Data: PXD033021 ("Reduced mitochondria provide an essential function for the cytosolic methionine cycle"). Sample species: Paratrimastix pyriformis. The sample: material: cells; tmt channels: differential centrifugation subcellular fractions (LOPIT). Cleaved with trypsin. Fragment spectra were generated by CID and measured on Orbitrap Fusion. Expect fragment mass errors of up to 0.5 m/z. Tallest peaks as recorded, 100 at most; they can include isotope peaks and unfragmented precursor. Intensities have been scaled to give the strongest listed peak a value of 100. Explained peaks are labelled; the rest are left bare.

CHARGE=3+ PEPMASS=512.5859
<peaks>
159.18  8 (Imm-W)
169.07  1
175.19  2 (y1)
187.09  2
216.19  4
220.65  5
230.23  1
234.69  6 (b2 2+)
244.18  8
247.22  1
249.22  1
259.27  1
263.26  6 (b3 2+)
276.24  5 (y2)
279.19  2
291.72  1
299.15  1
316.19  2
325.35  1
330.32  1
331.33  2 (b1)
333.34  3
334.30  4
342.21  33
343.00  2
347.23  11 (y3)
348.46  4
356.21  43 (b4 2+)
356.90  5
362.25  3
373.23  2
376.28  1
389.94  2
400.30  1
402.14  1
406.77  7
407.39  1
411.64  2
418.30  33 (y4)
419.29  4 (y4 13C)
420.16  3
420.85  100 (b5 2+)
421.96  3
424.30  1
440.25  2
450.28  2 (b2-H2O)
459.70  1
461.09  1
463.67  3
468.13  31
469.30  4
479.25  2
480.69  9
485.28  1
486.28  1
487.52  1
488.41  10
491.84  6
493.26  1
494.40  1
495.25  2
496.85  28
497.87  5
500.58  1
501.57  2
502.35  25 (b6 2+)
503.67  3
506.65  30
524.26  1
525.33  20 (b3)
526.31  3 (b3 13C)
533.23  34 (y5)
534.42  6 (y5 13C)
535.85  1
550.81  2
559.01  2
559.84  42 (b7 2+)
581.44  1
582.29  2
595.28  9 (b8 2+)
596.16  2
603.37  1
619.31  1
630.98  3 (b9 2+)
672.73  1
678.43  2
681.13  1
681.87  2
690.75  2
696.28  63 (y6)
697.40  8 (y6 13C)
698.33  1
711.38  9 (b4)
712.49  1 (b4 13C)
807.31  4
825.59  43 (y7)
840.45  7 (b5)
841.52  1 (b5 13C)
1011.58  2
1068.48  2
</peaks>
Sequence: [TMT6plex]-THGWEYDAATR
Probability correct: 99%
Modifications: a TMT 6/10/11-plex tag on the N-terminus | Elemental formula: C65[13C]4H99N18[15N]O21 | Theoretical neutral mass: 1534.7367 Da | Mass error: -0.6 ppm | Explained intensity: 64% | Cleavages seen: 10 of 10 | Protein match: COP9 signalosome complex subunit 8 (PAPYR_8876, A0ABQ8UD86) | Position in protein: 157-167 | Species: Paratrimastix pyriformis | Measured neutral mass: 1534.736 Da | Stretches of unproven order: none